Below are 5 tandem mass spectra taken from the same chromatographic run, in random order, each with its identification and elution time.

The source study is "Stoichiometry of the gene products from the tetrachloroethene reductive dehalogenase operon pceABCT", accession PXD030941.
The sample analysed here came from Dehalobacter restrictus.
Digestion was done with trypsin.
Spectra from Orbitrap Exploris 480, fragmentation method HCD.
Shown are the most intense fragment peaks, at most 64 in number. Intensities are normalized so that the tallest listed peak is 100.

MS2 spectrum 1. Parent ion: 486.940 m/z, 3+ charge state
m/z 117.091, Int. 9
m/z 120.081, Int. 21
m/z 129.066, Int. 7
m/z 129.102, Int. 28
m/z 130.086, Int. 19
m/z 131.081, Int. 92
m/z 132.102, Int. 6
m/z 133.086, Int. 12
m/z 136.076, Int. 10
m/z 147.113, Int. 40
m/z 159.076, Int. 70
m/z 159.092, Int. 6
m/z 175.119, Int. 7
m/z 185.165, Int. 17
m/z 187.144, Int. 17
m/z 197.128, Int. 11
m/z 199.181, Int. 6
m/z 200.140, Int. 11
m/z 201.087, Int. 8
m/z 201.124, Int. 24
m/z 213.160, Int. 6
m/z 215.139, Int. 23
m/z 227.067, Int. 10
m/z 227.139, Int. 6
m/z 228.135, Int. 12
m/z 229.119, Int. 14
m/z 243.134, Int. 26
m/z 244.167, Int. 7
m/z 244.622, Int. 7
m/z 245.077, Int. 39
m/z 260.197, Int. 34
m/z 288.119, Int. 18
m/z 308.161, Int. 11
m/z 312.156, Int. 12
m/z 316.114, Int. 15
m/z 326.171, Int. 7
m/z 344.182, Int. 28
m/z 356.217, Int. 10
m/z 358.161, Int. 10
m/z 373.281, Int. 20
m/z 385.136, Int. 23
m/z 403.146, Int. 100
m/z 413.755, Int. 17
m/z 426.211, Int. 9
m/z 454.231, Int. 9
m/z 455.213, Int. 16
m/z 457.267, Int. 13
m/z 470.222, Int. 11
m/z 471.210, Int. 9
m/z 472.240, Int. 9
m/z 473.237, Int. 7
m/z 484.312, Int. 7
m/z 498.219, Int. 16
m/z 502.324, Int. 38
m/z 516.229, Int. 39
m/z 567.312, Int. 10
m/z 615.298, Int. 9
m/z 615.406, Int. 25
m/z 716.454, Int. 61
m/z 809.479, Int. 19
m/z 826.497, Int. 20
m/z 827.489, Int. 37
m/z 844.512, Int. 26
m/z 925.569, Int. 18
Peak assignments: 147.113 y1 +K; 260.197 y2 +L; 373.281 y3 +I; 187.144 y3(2+); 502.324 y4 +E; 615.406 y5 +I; 716.454 y6 +T; 844.512 y7 +Q; 159.076 b2 +SA; 288.119 b3 +E; 403.146 b4 +D; 516.229 b5 +I; 615.298 b6 +V; 129.102 y1-18; 130.086 y1-17; 484.312 y4-18; 826.497 y7-18; 827.489 y7-17; 413.755 y7-18(2+); 925.569 y8-18; 385.136 b4-18; 498.219 b5-18; 131.081 a2; 185.165 internal IV-28; 197.128 internal TI-18; 200.140 internal VQ-28; 201.087 internal AE; 201.124 internal DI-28; 213.160 internal IV; 215.139 internal TI; 227.067 internal ED-18; 228.135 internal VQ; 229.119 internal DI; 243.134 internal IE; 245.077 internal ED; 316.114 internal AED; 326.171 internal TIE-18; 344.182 internal TIE; 356.217 internal IEI; 358.161 internal EDI; 457.267 internal TIEI; 472.240 internal QTIE
Peptide candidates:
#1 SAEDIVQTIEILK, 99%
Elution time: 70.7 minutes

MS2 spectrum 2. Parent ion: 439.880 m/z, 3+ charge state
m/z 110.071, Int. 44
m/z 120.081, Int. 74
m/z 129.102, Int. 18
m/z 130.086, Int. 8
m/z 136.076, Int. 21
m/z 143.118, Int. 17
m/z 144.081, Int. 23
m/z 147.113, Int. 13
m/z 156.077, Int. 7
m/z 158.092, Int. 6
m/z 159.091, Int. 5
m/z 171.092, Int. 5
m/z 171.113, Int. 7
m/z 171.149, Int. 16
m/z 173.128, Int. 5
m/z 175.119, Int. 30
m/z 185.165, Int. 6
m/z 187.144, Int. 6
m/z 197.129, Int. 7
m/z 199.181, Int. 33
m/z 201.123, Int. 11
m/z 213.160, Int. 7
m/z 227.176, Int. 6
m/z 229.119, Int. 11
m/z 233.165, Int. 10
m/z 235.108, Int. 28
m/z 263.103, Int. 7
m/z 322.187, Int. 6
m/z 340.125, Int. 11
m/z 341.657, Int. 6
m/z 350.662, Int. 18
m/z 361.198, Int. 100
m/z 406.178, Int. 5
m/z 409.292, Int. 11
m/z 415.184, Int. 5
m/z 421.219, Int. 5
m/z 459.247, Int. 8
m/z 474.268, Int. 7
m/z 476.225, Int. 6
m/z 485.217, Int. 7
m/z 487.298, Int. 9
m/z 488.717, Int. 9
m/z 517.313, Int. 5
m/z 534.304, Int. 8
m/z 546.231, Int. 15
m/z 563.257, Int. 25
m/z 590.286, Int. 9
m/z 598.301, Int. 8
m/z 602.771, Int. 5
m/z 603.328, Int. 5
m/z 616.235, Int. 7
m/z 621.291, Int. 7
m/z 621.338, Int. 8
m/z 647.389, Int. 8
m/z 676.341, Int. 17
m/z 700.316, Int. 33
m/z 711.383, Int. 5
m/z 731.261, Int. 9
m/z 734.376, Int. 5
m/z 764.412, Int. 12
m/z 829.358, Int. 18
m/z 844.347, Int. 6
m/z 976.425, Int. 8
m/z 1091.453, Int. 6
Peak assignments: 175.119 y1 +R; 361.198 y2 +W; 476.225 y3 +D; 563.257 y4 +S; 700.316 y5 +H; 350.662 y5(2+); 829.358 y6 +E; 415.184 y6(2+); 976.425 y7 +F; 488.717 y7(2+); 1091.453 y8 +D; 546.231 y8(2+); 602.771 y9(2+) +L; 227.176 b2 +IL; 158.092 y1-17; 341.657 y5-18(2+); 406.178 y6-18(2+); 199.181 a2; 201.123 internal LD-28; 229.119 internal LD; 235.108 internal DF-28; 263.103 internal DF; 340.125 internal HSD; 110.071 immonium H; 120.081 immonium F; 159.091 immonium W
Peptide candidates:
#1 ILDFEHSDWR, 99%
Elution time: 57.9 minutes

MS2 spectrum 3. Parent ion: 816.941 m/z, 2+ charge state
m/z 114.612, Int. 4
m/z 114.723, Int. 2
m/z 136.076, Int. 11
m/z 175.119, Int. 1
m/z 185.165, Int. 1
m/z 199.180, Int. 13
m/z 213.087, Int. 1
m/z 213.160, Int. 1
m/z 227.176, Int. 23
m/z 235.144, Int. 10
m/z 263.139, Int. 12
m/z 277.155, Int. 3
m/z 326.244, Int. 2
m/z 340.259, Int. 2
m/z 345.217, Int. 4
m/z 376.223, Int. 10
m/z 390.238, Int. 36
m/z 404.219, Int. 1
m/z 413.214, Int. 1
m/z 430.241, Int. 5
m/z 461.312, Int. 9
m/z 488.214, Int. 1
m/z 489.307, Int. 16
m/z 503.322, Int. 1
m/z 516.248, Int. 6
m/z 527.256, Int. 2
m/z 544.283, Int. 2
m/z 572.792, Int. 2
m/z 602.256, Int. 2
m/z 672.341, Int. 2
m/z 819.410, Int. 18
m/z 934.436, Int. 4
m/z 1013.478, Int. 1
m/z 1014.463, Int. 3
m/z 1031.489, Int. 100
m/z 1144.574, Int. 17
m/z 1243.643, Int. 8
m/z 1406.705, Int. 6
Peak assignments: 175.119 y1 +R; 430.241 y4 +PTG; 544.283 y5 +N; 672.341 y6 +Q; 819.410 y7 +F; 934.436 y8 +D; 1031.489 y9 +P; 516.248 y9(2+); 1144.574 y10 +I; 572.792 y10(2+); 1243.643 y11 +V; 1406.705 y12 +Y; 227.176 b2 +LI; 390.238 b3 +Y; 489.307 b4 +V; 413.214 y4-17; 527.256 y5-17; 1013.478 y9-18; 1014.463 y9-17; 199.180 a2; 461.312 a4; 185.165 internal VI-28; 213.087 internal PD; 213.160 internal VI; 235.144 internal YV-28; 263.139 internal YV; 277.155 internal IY; 376.223 internal IYV; 488.214 internal PDFQ; 602.256 internal PDFQN; 136.076 immonium Y
Peptide candidates:
#1 LIYVIPDFQNPTGR, 99%
Elution time: 69.7 minutes

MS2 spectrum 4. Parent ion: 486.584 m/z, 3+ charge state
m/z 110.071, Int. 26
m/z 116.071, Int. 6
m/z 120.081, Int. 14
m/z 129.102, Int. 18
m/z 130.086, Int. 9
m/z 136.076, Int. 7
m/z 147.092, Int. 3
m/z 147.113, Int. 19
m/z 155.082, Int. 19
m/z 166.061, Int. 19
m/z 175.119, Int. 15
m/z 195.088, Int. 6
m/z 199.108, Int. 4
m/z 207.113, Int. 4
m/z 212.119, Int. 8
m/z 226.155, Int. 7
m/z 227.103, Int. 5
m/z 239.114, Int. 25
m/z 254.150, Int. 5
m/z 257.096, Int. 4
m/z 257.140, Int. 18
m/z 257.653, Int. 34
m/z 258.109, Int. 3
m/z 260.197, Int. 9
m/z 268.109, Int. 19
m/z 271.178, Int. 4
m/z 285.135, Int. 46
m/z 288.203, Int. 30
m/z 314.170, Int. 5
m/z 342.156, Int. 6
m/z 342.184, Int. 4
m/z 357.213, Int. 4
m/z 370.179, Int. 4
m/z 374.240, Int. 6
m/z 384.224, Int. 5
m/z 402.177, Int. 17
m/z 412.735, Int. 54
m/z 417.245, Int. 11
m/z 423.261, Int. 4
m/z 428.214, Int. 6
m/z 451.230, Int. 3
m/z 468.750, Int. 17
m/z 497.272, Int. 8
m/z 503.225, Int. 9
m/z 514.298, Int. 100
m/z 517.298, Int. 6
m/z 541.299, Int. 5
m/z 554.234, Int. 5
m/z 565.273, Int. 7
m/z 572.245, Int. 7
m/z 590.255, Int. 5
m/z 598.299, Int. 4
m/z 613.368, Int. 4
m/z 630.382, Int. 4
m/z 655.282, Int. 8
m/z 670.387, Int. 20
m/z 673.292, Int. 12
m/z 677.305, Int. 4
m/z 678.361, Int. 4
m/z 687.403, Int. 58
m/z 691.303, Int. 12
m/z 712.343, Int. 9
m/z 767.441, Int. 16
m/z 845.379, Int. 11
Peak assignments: 175.119 y1 +R; 288.203 y2 +L; 417.245 y3 +E; 514.298 y4 +P; 257.653 y4(2+); 613.368 y5 +V; 670.387 y6 +G; 767.441 y7 +P; 384.224 y7(2+); 239.114 b2 +TH; 402.177 b3 +Y; 503.225 b4 +T; 590.255 b5 +S; 691.303 b6 +T; 845.379 b8 +PG; 271.178 y2-17; 497.272 y4-17; 572.245 b5-18; 673.292 b6-18; 155.082 internal PG; 199.108 internal TP; 227.103 internal PE; 254.150 internal PGV; 110.071 immonium H; 136.076 immonium Y
Peptide candidates:
#1 THYTSTPGVPELR, 99%
Elution time: 49.2 minutes

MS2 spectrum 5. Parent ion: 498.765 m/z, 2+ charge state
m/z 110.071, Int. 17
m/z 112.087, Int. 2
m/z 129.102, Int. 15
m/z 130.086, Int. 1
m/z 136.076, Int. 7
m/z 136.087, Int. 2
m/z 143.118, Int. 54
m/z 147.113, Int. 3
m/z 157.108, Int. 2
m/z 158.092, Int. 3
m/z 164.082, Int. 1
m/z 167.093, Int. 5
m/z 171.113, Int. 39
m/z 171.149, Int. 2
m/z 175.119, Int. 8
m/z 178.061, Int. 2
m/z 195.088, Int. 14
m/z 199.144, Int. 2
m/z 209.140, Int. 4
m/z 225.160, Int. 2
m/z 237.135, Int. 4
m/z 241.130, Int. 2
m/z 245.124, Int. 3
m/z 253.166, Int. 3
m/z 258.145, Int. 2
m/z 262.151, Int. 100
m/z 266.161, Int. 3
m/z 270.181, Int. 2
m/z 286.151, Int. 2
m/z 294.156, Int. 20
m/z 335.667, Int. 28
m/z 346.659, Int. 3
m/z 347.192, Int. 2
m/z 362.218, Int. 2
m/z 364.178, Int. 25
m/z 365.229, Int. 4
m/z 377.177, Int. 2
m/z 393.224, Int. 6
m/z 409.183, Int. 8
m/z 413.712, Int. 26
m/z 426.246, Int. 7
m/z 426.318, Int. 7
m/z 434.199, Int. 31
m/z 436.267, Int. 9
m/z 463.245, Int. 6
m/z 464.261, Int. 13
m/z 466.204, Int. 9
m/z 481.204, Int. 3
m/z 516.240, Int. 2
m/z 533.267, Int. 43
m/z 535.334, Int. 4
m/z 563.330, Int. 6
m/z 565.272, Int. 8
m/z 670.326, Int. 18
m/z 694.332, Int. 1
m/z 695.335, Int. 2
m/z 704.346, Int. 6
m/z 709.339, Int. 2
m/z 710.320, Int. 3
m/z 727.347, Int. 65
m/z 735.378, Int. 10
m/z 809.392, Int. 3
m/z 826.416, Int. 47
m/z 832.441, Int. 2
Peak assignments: 175.119 y1 +R; 262.151 y2 +S; 377.177 y3 +D; 434.199 y4 +G; 533.267 y5 +V; 670.326 y6 +H; 335.667 y6(2+); 727.347 y7 +G; 364.178 y7(2+); 826.416 y8 +V; 413.712 y8(2+); 463.245 y9(2+) +V; 171.113 b2 +AV; 270.181 b3 +V; 464.261 b5 +GH; 563.330 b6 +V; 735.378 b8 +GD; 157.108 y1-18; 158.092 y1-17; 245.124 y2-17; 516.240 y5-17; 709.339 y7-18; 710.320 y7-17; 809.392 y8-17; 143.118 a2; 436.267 a5; 535.334 a6; 167.093 internal GH-28; 171.149 internal VV-28; 195.088 internal GH; 199.144 internal VV; 209.140 internal HV-28; 237.135 internal HV; 294.156 internal VGH; 393.224 internal VVGH; 409.183 internal HVGD; 110.071 immonium H; 112.087 immonium R-17
Peptide candidates:
#1 AVVGHVGDSR, 99%
Elution time: 32.5 minutes